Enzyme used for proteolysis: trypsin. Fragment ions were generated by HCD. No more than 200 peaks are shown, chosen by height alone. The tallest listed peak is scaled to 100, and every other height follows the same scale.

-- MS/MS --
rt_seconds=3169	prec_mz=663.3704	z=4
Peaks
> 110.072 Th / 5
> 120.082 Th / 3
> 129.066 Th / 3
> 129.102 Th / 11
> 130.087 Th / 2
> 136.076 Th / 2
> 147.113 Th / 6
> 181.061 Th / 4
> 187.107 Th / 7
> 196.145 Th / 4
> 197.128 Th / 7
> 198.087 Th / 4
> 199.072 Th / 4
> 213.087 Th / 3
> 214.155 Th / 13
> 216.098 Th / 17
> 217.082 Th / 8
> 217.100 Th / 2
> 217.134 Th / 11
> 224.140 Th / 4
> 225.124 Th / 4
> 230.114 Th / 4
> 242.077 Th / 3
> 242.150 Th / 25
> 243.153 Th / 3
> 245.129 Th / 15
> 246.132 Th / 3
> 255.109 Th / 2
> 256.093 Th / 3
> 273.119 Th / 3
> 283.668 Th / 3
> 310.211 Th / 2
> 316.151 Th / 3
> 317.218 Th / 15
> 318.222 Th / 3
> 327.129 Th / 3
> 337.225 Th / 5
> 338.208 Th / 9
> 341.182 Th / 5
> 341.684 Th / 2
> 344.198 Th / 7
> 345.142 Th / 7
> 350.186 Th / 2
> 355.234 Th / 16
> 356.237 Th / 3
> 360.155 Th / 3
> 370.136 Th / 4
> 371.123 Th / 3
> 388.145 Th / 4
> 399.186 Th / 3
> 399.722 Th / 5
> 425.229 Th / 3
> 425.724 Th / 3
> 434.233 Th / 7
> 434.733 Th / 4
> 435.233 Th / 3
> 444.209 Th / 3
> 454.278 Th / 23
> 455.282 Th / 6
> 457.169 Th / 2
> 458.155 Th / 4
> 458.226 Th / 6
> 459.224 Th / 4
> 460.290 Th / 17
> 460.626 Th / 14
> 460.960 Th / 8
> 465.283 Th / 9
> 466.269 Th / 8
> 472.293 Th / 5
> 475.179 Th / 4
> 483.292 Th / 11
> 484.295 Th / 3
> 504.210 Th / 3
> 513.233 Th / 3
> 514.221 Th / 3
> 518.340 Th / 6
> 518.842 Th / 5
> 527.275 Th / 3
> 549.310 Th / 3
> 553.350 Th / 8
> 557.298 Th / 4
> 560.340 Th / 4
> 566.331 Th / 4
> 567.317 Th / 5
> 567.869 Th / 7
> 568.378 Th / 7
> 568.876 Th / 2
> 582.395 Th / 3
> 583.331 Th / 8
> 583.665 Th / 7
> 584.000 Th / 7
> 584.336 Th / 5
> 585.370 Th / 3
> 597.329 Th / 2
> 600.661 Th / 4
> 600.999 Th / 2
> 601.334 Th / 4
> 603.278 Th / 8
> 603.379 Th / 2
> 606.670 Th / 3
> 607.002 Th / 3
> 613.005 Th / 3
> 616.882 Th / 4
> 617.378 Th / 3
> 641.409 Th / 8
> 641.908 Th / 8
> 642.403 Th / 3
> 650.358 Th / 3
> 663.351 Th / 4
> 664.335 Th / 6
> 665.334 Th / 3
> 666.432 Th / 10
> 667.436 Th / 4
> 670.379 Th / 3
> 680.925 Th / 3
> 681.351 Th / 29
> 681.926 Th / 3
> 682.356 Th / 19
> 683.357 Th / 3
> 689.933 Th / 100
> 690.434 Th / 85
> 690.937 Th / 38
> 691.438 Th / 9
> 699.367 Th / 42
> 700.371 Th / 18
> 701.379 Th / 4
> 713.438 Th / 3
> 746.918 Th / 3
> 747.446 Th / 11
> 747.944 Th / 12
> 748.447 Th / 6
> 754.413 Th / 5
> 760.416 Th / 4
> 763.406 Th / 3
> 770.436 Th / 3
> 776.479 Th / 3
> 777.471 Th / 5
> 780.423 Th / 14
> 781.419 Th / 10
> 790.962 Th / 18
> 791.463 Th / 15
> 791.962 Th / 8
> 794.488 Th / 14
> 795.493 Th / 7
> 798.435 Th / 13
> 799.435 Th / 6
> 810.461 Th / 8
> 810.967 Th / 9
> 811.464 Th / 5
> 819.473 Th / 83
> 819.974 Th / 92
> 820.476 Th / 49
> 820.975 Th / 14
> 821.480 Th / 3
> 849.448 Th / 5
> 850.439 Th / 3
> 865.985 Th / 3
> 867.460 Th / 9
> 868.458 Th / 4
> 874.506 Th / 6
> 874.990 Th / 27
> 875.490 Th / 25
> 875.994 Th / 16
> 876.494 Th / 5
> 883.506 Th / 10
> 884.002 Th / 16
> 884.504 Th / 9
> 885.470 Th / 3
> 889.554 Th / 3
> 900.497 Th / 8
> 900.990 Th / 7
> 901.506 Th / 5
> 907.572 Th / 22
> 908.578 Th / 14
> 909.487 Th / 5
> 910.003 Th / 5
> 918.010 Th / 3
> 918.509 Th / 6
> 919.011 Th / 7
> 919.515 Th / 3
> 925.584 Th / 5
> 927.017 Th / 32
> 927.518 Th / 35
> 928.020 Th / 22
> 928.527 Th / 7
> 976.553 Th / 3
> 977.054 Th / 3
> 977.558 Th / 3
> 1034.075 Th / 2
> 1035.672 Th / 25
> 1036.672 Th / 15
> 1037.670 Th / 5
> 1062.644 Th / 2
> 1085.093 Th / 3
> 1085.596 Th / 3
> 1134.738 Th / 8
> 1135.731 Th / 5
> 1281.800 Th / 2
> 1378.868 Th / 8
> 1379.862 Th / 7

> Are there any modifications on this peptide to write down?
No reportable modification.

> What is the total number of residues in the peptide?
A total of 24 residues.

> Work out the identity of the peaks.
147.113 = y1+ +K, 317.218 = y3+ +GL, 454.278 = y4+ +H, 553.350 = y5+ +V, 666.432 = y6+ +L, 794.488 = y7+ +Q, 907.572 = y8+ +I, 1035.672 = y9+ +K, 518.340 = y9++, 1134.738 = y10+ +V, 567.869 = y10++, 1281.800 = y11+ +F, 641.409 = y11++, 1378.868 = y12+ +P, 689.933 = y12++, 460.290 = y12+++, 747.446 = y13++ +D, 790.962 = y14++ +S, 819.473 = y15++ +G, 883.506 = y16++ +Q, 927.017 = y17++ +S, 976.553 = y18++ +V, 1034.075 = y19++ +D, 242.150 = b2+ +QL, 355.234 = b3+ +L, 483.292 = b4+ +Q, 699.367 = b6+ +TD, 798.435 = b7+ +V, 885.470 = b8+ +S, 129.102 = y1-H2O+, 130.087 = y1-NH3+, 810.461 = y15-H2O++, 810.967 = y15-NH3++, 874.990 = y16-NH3++, 918.010 = y17-H2O++, 918.509 = y17-NH3++, 224.140 = b2-H2O+, 225.124 = b2-NH3+, 337.225 = b3-H2O+, 338.208 = b3-NH3+, 465.283 = b4-H2O+, 466.269 = b4-NH3+, 566.331 = b5-H2O+, 567.317 = b5-NH3+, 681.351 = b6-H2O+, 780.423 = b7-H2O+, 867.460 = b8-H2O+, 214.155 = a2+, 770.436 = a7+, 187.107 = VS internal, 198.087 = SQ-H2O internal, 199.072 = TD-H2O internal, 213.087 = DP internal, 216.098 = SQ internal, 217.082 = TD internal, 217.134 = PF-CO internal, 230.114 = QT internal, 245.129 = PF internal, 255.109 = SQG-H2O internal, 273.119 = SQG internal, 316.151 = TDV internal, 327.129 = QTD-H2O internal, 344.198 = PFV internal, 345.142 = QTD internal, 360.155 = DPF internal, 388.145 = QGSD internal, 444.209 = QTDV internal, 458.226 = LQTD internal, 459.224 = DPFV internal, 472.293 = PFVK internal, 713.438 = PFVKIQ internal, 110.072 = Imm-H, 120.082 = Imm-F, 217.100 = SQ internal iso1, 243.153 = b2+ iso1, 246.132 = PF internal iso1, 318.222 = y3+ iso1, 356.237 = b3+ iso1, 455.282 = y4+ iso1, 460.626 = y12+++ iso1, 460.960 = y12+++ iso2, 484.295 = b4+ iso1, 518.842 = y9++ iso1, 641.908 = y11++ iso1, 642.403 = y11++ iso2, 667.436 = y6+ iso1, 682.356 = b6-H2O+ iso1, 683.357 = b6-H2O+ iso2, 690.434 = y12++ iso1, 690.937 = y12++ iso2, 691.438 = y12++ iso3, 700.371 = b6+ iso1, 701.379 = b6+ iso2, 747.944 = y13++ iso1, 748.447 = y13++ iso2, 791.463 = y14++ iso1, 791.962 = y14++ iso2, 795.493 = y7+ iso1, 799.435 = b7+ iso1, 811.464 = y15-NH3++ iso1, 819.974 = y15++ iso1, 820.476 = y15++ iso2, 820.975 = y15++ iso3, 868.458 = b8-H2O+ iso1, 875.490 = y16-NH3++ iso1, 875.994 = y16-NH3++ iso2, 876.494 = y16-NH3++ iso3, 884.002 = y16++ iso1, 884.504 = y16++ iso2, 908.578 = y8+ iso1, 919.011 = y17-NH3++ iso1, 919.515 = y17-NH3++ iso2, 927.518 = y17++ iso1, 928.020 = y17++ iso2, 928.527 = y17++ iso3, 977.054 = y18++ iso1, 977.558 = y18++ iso2, 1036.672 = y9+ iso1, 1037.670 = y9+ iso2, 1379.862 = y12+ iso1

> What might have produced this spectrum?
QLLQTDVSQGSDPFVKIQLVHGLK (prob. 99%)

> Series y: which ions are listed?
y1, y3, y4, y5, y6, y7, y8, y9, y10, y11, y12, y13, y14, y15, y16, y17, y18 and y19.